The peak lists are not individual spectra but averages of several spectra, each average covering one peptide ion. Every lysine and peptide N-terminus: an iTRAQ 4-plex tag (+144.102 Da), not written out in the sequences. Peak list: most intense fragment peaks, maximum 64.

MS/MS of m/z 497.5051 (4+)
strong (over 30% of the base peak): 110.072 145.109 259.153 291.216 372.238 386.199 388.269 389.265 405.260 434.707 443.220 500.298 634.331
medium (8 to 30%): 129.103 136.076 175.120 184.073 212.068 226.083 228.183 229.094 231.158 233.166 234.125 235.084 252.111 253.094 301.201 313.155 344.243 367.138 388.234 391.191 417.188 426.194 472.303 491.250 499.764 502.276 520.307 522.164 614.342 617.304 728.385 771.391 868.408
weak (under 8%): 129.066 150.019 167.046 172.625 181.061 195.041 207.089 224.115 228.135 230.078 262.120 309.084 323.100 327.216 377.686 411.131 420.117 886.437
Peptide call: NIQNNNFINHDNNK
Est. probability: 99%
PTMs: only the fixed ones; Share of listed intensity explained: 69%; Backbone bonds with an ion: 11 of 13
Assignments:
- 110.072: imm. H
- 145.109: tag ion
- 224.115: NH-CO internal
- 228.135: IN internal
- 229.094: NN internal
- 230.078: DN internal
- 231.158: a1
- 234.125: NF-CO internal
- 252.111: NH internal
- 253.094: HD internal
- 259.153: b1
- 262.120: NF internal
- 291.216: y1
- 344.243: a2
- 367.138: NHD internal
- 372.238: b2
- 377.686: y5-NH3++
- 386.199: y5++
- 388.234: y2-NH3
- 405.260: y2
- 434.707: y6-NH3++
- 443.220: y6++
- 472.303: a3
- 491.250: y7-NH3++
- 499.764: y7++
- 500.298: b3
- 502.276: y3-NH3
- 614.342: b4
- 617.304: y4-NH3
- 634.331: y4
- 728.385: b5
- 771.391: y5
- 868.408: y6-NH3

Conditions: The sample under study is from Plasmodium falciparum. Fragmentation method: HCD.